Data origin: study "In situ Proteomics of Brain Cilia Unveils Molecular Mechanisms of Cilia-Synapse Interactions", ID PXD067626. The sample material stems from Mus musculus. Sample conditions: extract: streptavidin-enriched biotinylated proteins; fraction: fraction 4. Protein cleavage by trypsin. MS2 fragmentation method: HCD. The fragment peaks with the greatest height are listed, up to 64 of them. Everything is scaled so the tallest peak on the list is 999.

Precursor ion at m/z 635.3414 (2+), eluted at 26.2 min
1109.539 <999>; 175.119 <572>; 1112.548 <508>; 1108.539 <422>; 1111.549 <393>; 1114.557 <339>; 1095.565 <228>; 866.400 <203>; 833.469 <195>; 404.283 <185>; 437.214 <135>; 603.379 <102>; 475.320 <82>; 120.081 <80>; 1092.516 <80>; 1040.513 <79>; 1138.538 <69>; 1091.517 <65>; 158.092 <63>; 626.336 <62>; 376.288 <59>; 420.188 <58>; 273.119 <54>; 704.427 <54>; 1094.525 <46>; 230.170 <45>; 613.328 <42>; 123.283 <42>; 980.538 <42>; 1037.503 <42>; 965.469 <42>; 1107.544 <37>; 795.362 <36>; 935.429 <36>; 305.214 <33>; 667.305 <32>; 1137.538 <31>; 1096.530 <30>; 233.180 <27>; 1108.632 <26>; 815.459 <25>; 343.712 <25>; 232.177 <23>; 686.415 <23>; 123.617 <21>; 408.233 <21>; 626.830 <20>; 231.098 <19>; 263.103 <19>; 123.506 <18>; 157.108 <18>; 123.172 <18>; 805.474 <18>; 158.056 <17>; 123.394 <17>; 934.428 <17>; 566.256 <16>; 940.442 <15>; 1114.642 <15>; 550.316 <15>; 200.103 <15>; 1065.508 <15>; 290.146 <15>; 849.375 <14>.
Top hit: (tmtpro)-VAQTEFDR (0.99)
Modifications: a TMTpro tag on the N-terminus | Elemental formula: C49[13C]7H89N13[15N]2O18 | Theoretical neutral mass: 1268.6686 Da | Mass error: -0.2 ppm | Matched intensity: 40% | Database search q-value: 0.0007 | Organism: Mus musculus | Measured neutral mass: 1268.668 Da | Residues the ladder does not order: none
Ion assignments: 175.119 -> y1; 1095.565 -> b7; 866.400 -> y7; 833.469 -> b5; 404.283 -> b1; 437.214 -> y3; 603.379 -> b3; 475.320 -> b2; 120.081 -> immonium F; 158.092 -> y1-NH3; 626.336 -> precursor-H2O 2+; 376.288 -> a1; 420.188 -> y3-NH3; 273.119 -> y2-NH3; 704.427 -> b4; 980.538 -> b6; 795.362 -> y6; 305.214 -> tag ion; 667.305 -> y5; 815.459 -> b5-H2O; 686.415 -> b4-H2O; 626.830 -> precursor-NH3 2+; 157.108 -> y1-H2O; 805.474 -> a5; 566.256 -> y4; 290.146 -> y2; 849.375 -> y7-NH3